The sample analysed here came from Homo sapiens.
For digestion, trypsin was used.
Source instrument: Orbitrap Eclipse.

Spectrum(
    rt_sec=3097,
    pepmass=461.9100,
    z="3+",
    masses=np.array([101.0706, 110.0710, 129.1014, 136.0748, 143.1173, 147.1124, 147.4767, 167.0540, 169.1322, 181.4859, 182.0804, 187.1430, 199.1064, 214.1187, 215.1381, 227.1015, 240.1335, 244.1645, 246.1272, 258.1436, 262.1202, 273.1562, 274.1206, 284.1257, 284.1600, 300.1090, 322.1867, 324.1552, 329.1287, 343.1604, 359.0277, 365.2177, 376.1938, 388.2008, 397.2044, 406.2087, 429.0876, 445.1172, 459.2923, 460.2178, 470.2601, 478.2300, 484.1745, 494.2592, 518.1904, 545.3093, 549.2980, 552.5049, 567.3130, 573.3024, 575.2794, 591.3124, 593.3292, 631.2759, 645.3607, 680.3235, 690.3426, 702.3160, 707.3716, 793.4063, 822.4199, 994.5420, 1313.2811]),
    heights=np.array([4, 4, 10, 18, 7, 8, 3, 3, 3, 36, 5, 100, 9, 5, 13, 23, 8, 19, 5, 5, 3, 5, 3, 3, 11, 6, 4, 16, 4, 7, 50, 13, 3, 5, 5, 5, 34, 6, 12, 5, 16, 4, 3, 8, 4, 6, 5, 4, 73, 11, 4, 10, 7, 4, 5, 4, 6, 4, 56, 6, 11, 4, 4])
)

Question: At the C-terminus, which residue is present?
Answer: K = lysine.

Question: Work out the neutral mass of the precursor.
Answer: 1382.708 Da, calculated as (m/z − 1.00728) × 3.

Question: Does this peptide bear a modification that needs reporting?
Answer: No, none.

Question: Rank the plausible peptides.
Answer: EKYGIPEPPEPK
Reliability: secure, 99%

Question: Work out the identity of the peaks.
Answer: [(147.1124, "y(1)"), (244.1645, "y(2)"), (470.2601, "y(4)"), (567.3130, "y(5)"), (284.1600, "y(5)++"), (793.4063, "y(7)"), (397.2044, "y(7)++"), (376.1938, "y(10)+++"), (258.1436, "b(2)"), (478.2300, "b(4)"), (591.3124, "b(5)"), (129.1014, "y(1)-H2O"), (549.2980, "y(5)-H2O"), (388.2008, "y(7)-H2O++"), (240.1335, "b(2)-H2O"), (460.2178, "b(4)-H2O"), (573.3024, "b(5)-H2O"), (324.1552, "int PEP"), (136.0748, "imm Y")]
Looks chimeric with: TINVEFAK (2+, m/z 461.26): b(2) 215.1381, y(3) 365.2177, y(4) 494.2592, y(5) 593.3292, y(6) 707.3716